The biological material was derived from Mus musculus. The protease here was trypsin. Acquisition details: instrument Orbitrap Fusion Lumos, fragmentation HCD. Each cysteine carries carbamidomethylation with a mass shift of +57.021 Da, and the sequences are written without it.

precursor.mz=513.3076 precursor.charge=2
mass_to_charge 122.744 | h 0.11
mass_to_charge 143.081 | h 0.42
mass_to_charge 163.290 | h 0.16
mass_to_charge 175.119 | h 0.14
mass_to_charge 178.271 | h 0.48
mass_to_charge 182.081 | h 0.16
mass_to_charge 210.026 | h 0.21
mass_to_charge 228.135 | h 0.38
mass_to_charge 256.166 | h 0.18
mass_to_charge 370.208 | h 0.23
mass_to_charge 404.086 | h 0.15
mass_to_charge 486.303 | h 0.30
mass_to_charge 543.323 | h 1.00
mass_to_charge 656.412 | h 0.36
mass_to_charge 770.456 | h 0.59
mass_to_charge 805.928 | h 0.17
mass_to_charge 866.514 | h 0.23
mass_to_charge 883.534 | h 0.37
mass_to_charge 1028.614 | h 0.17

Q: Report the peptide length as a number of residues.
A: The peptide is 9 residues long.

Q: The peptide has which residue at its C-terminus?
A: Arginine (R).

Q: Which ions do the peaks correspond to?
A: 175.119: y1 +R; 486.303: y4 +PIT; 543.323: y5 +G; 656.412: y6 +L; 770.456: y7 +N; 883.534: y8 +L; 143.081: b1 +[+43.0058]-V; 256.166: b2 +L; 370.208: b3 +N; 866.514: y8-NH3; 228.135: internal LN

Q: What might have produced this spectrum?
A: [+43.0058]-VLNLGPITR
Assignment confidence: 0.85

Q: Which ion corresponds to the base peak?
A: m/z 543.323: y5, the last 5 residues (GPITR), charge 1+.

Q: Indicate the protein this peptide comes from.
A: Uromodulin (Umod, Q91X17), residues 599 to 607.